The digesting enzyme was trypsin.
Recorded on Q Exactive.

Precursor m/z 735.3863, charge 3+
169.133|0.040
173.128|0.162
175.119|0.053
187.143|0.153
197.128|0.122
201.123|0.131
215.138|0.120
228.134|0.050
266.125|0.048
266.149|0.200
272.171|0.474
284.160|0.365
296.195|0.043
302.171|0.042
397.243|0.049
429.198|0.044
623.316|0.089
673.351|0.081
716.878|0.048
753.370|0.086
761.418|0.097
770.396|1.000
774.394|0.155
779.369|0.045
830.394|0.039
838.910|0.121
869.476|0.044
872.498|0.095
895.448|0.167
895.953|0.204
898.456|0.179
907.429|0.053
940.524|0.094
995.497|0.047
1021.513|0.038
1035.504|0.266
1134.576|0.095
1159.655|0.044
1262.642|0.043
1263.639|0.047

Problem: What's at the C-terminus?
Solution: R = arginine.

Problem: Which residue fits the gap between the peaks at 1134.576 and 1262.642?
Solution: The gap equals 128.066 and corresponds to glutamine (Q), which has a residue mass of 128.059.

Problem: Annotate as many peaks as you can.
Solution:
173.128,int SI-CO
175.119,y1
187.143,a2
197.128,b2-H2O
201.123,int SI
215.138,b2
228.134,int VQ
266.125,int HQ
284.160,b3-H2O
302.171,b3
397.243,b4-H2O
429.198,int LEDA
623.316,y11-NH3^2
673.351,y6
716.878,y13^2
753.370,y7-NH3
770.396,y7
774.394,y14^2
830.394,y15-NH3^2
838.910,y15^2
895.448,y16^2
895.953,y16^2 isotope
898.456,y8
995.497,y18^2
1035.504,y9
1134.576,y10
1262.642,y11
1263.639,y11 isotope

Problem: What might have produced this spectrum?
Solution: LTSILEDAVQVHQPPMVNGR
Conf.: 99%

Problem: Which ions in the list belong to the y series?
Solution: y1, y6, y7, y8, y9, y10, y11, y13, y14, y15, y16 and y18.

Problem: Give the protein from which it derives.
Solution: GTPase Der (der, Q9HXJ8), residues 379 to 398.